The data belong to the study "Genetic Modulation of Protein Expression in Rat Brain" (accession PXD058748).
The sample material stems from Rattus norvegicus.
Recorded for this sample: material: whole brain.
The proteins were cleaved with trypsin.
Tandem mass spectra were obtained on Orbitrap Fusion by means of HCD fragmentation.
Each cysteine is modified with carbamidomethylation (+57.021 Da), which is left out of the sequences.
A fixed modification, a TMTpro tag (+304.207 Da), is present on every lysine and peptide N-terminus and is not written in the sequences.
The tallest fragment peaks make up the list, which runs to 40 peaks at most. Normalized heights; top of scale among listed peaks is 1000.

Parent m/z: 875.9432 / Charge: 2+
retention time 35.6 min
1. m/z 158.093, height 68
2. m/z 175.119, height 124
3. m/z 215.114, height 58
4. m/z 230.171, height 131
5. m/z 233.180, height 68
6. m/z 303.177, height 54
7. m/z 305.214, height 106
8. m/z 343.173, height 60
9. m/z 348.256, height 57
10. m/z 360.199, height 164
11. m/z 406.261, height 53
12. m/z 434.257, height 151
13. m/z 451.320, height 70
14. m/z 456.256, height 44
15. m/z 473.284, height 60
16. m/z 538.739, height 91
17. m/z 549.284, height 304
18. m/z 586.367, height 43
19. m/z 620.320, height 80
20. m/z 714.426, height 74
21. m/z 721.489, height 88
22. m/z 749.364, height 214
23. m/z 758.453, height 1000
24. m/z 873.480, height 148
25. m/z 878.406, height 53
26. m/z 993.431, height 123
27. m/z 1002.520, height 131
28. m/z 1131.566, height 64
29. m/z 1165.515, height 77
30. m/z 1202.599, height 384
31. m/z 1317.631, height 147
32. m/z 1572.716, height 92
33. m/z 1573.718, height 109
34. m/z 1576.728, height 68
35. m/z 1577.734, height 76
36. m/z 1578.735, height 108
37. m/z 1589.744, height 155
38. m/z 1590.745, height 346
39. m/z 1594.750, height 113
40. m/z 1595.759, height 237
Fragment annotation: y1 at 175.119, y3 at 303.177, y4 at 360.199, y5 at 473.284, y6 at 586.367, y8 at 758.453, y9 at 873.480, y10 at 1002.520, y11 at 1131.566, y12 at 1202.599, y13 at 1317.631, b1 at 434.257, b2 at 549.284, b3 at 620.320, b4 at 749.364, b5 at 878.406, b6 at 993.431, b8 at 1165.515, y1-NH3 at 158.093, y2-NH3 at 215.114, y4-NH3 at 343.173, y5-NH3 at 456.256, a1 at 406.261, cleaved tag at 305.214
Best match: EDAEEDTALLGAGR
Probability correct: 99%
Mods: only the fixed ones | Molecular formula: C66[13C]7H120N18[15N]2O29 | Precursor error: +0.7 ppm | Explained intensity: 66% | Cleavages seen: 11 of 13 | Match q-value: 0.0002 | Precursor neutral mass: 1749.872 Da | Residues whose order the peaks leave open: T7-A8, A12-G13